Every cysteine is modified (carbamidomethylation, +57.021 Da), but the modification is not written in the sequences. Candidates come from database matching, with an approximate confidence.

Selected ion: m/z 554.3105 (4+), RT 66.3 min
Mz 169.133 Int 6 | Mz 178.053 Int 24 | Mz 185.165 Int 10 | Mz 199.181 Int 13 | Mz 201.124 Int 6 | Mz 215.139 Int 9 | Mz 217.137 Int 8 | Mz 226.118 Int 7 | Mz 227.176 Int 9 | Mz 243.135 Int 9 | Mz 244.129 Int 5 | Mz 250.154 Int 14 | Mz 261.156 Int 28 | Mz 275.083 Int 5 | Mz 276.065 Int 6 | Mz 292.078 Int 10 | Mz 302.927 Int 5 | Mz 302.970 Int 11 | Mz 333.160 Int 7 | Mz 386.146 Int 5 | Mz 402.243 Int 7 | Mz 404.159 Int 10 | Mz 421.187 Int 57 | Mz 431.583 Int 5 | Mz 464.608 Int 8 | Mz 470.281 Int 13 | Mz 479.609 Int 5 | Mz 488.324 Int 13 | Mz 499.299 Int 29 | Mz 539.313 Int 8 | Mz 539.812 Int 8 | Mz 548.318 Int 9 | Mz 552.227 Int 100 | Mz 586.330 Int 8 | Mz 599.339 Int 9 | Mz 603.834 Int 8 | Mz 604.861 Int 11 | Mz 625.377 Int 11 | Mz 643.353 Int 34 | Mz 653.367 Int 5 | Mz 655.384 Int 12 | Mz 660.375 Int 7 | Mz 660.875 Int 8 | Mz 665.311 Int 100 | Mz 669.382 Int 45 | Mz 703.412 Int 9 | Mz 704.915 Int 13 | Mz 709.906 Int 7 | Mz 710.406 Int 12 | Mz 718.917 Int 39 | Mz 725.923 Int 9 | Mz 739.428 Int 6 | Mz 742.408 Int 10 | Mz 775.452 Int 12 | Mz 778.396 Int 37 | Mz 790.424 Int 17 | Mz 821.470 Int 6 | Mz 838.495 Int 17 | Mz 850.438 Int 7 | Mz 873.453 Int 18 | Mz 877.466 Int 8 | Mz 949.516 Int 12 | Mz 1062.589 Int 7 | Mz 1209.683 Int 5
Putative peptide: KFLVHNVKELEVLLMCNK (confident, 99%)
PTMs: only the fixed ones
Chemical formula: C100H168N26O26S2
Explained intensity: 64%
Bond coverage: 12 of 17
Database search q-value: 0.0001
Protein: Large ribosomal subunit protein eL32 (RPL32, P62910)
Residues: 76-93
Protein's organism: Homo sapiens
Peaks accounted for: y4 (552.227) | y5 (665.311) | y3 (421.187) | b11 2+ (669.382) | b12 2+ (718.917) | y6 (778.396) | y2 (261.156) | b7 (838.495) | int LL-CO (199.181) | b4 (488.324) | b12-NH3 2+ (710.406) | b13 2+ (775.452) | b10 2+ (604.861) | b5 (625.377) | y3-NH3 (404.159) | int MC (292.078) | int LL (227.176) | b9 2+ (548.318) | int EL-CO (215.139) | int EL (243.135) | y7 (877.466) | b11-NH3 2+ (660.875) | b9-NH3 2+ (539.812) | b9-H2O 2+ (539.313) | y5 2+ (333.160) | b12-H2O 2+ (709.906) | b11-H2O 2+ (660.375) | b7-NH3 (821.470) | b6 (739.428) | y2-NH3 (244.129) | b12 3+ (479.609) | int CN (275.083)

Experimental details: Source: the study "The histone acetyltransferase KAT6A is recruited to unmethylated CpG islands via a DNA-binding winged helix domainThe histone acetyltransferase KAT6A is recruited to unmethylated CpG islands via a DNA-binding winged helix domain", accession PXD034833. Sample from Homo sapiens. Experimental condition: strain: HEK293; material: cells; extract: FLAG immunoprecipitation. The proteins underwent trypsin digestion. Fragmentation: HCD; instrument: Q Exactive HF.